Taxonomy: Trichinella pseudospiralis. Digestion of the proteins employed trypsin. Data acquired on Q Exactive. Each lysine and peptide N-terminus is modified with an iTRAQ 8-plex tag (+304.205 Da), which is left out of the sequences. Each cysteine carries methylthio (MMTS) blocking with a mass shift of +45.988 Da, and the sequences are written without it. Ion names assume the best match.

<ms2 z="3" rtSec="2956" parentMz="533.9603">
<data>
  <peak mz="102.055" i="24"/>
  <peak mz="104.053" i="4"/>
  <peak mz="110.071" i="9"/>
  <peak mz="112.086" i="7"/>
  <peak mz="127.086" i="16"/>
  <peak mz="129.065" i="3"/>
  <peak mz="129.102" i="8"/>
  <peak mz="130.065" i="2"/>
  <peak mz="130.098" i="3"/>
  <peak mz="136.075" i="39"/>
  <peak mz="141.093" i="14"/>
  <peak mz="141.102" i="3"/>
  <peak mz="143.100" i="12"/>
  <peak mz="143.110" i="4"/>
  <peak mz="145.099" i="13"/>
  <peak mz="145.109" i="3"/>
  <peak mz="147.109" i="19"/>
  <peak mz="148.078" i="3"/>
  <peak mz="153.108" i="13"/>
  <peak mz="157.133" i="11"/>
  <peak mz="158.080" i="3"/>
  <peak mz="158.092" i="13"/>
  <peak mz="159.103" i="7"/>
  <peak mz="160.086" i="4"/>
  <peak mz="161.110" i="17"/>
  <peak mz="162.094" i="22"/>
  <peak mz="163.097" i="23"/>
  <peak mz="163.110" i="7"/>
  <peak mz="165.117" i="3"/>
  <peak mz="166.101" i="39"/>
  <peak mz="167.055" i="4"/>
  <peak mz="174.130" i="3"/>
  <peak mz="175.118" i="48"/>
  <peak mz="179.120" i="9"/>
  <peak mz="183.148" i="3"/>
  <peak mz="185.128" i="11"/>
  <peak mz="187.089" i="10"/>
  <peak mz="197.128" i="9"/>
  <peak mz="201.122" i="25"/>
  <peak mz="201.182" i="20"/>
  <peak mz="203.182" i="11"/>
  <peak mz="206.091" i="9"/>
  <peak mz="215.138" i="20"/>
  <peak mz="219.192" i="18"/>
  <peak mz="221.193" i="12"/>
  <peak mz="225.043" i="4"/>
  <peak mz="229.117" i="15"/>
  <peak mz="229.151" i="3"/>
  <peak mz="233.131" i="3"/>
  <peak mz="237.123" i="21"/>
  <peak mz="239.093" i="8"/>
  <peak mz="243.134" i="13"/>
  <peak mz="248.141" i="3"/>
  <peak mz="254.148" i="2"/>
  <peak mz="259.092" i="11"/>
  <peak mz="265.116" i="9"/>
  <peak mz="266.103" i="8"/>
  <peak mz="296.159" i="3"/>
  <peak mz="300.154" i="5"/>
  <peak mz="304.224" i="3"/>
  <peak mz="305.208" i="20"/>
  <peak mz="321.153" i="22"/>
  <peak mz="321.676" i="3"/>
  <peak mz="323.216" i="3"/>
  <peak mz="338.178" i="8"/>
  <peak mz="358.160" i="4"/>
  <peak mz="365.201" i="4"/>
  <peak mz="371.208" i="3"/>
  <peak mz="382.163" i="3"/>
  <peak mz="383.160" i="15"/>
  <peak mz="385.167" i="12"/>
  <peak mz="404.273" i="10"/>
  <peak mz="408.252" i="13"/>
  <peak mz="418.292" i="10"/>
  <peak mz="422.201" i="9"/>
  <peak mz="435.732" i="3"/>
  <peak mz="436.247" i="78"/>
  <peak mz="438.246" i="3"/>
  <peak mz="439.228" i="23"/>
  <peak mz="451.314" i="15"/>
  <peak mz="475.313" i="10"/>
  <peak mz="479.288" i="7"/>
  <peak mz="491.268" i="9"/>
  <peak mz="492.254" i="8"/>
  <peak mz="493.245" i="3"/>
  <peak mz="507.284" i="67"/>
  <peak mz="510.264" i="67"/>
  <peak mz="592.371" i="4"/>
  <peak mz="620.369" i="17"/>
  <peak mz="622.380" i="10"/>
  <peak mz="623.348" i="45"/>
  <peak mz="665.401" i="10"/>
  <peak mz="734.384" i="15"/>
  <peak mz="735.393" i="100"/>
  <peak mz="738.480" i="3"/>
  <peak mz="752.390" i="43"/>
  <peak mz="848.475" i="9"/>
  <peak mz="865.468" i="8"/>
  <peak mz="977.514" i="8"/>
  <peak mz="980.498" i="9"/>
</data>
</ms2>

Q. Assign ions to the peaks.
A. y1 +R = 175.118, y2 +Y = 338.178, y3 +T = 439.228, y4 +A = 510.264, y5 +I = 623.348, y6 +E = 752.390, b1 +L = 418.292, b5 = 848.475, b6 +E = 977.514, y1-NH3 = 158.092, y2-NH3 = 321.153, y3-NH3 = 422.201, y4-H2O = 492.254, y4-NH3 = 493.245, y6-H2O = 734.384, internal ALD = 300.154, Imm-E = 102.055, Imm-M = 104.053, Imm-R-NH3 = 112.086, Imm-Y = 136.075, cleaved tag = 305.208

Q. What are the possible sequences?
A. LALDMEIATYR (prob. 99%)